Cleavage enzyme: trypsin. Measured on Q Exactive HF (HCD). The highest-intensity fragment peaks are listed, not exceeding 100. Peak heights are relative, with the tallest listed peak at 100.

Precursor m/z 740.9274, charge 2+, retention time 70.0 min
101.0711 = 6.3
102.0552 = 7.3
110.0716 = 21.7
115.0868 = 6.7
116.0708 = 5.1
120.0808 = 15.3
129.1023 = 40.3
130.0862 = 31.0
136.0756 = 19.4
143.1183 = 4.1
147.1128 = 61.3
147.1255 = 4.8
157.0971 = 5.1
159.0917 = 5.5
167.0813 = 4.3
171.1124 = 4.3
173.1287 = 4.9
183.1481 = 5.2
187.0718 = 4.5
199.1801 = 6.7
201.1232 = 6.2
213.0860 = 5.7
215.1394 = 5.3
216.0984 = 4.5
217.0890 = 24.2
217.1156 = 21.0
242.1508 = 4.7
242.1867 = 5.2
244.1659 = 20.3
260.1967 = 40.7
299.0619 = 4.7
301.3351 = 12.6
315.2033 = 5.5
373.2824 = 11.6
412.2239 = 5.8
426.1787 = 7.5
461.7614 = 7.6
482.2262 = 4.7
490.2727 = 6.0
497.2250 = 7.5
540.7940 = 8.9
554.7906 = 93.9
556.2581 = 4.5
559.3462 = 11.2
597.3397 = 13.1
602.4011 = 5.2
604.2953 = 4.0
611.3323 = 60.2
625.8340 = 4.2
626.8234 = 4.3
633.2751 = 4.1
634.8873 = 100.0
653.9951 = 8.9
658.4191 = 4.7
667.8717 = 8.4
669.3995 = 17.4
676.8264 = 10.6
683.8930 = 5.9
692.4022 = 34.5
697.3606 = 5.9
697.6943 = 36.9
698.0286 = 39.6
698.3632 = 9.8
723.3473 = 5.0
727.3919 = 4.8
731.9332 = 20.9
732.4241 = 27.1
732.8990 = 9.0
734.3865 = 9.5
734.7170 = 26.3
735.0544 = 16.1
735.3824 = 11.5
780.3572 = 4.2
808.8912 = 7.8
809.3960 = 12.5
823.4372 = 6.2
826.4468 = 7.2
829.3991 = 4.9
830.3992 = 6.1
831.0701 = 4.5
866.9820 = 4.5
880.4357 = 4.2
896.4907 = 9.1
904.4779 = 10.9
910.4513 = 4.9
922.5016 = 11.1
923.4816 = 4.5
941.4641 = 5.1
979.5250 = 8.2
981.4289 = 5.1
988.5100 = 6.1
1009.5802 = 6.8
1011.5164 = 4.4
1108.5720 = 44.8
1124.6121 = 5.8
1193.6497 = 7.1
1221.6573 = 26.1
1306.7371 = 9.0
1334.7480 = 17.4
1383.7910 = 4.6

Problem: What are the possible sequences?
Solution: PDGVQRGLVGEIIK
Confidence: almost certain

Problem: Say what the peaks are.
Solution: imm Q at 101.0711, imm E at 102.0552, y1-H2O at 129.1023, y1-NH3 at 130.0862, internal-GL-CO at 143.1183, y1 at 147.1128, internal-GV at 157.0971, internal-GL at 171.1124, internal-GE at 187.0718, b2 at 213.0860, y2-H2O at 242.1867, y2 at 260.1967, y3 at 373.2824, b8^2 at 412.2239, b9^2 at 461.7614, b10^2 at 490.2727, b11^2 at 554.7906, y5 at 559.3462, b12^2 at 611.3323, y12^2 at 634.8873, y6 at 658.4191, b13^2 at 667.8717, y13-NH3^2 at 683.8930, y13^2 at 692.4022, precursor-H2O^2 at 731.9332, precursor-NH3^2 at 732.4241, b8 at 823.4372, b9 at 922.5016, b10 at 979.5250, b11 at 1108.5720, b12 at 1221.6573, b13 at 1334.7480, y13 at 1383.7910

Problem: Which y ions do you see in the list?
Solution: y1, y2, y3, y5, y6, y12 and y13.

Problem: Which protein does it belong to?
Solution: Nucleoside diphosphate kinase A (Nme1, P15532), residues 13 to 26; the same sequence is also encoded elsewhere (other genes: 3).

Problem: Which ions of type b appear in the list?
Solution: b2, b8, b9, b10, b11, b12 and b13.

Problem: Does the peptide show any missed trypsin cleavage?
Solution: Yes, 1: after R6.